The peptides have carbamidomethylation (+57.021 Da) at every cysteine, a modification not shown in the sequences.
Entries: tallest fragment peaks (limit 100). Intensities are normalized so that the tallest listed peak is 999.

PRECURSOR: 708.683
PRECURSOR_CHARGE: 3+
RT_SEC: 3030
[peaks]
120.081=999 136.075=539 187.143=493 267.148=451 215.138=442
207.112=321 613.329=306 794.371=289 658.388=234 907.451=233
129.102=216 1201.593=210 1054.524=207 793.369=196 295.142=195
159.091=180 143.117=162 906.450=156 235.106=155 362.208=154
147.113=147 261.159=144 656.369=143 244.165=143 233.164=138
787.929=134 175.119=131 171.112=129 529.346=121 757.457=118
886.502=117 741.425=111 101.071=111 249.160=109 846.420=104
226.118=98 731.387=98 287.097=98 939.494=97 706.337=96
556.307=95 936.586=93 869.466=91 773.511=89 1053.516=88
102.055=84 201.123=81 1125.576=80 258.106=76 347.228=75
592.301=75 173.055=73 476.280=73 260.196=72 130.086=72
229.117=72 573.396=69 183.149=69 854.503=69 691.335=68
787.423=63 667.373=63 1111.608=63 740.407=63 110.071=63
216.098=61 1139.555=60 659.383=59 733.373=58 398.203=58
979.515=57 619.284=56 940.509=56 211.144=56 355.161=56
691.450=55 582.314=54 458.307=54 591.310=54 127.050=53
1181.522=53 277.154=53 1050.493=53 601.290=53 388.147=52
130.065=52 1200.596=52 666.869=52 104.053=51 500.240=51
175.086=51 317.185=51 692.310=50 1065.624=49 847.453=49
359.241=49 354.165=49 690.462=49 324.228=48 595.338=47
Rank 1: FFSNGFDLAWAQSAGHGAIK
Match probability: 0.90
PTMs: none
Calculated mass: 2123.0225 Da
Peaks accounted for:
101.071 → immonium Q
110.071 → immonium H
120.081 → immonium F
129.102 → y(1)-18
130.086 → y(1)-17
147.113 → y(1)
159.091 → immonium W
216.098 → int(SAG)
260.196 → y(2)
267.148 → a(2)
295.142 → b(2)
740.407 → y(8)
906.450 → y(18)-18^2
939.494 → y(10)
1125.576 → y(11)

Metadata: Origin (species): Arabidopsis thaliana. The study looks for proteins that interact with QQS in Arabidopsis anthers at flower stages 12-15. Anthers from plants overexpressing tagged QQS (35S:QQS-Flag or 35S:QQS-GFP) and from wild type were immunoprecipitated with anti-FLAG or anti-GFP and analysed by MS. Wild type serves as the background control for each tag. Sample conditions: material: anthers; time: flower stage 12-15; genotype: wild type; extract: anti-FLAG immunoprecipitation. Enzyme used for proteolysis: trypsin. MS2 spectra: HCD, acquired on LTQ.